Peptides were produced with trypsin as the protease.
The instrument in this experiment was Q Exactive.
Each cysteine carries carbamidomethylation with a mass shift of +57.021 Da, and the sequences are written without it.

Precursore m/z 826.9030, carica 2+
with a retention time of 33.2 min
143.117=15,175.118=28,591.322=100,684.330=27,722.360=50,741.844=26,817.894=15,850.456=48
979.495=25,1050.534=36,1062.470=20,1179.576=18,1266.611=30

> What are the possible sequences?
GIDTSEAEKMPGVYR
Confidence: 99%

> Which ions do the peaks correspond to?
591.322 y5, 722.360 y6, 850.456 y7, 1050.534 y9, 1266.611 y11, 175.118 y1, 684.330 y12++, 741.844 y13++, 979.495 y8, 1062.470 b10, 1179.576 y10, 817.894 parent-H2O++, 143.117 a2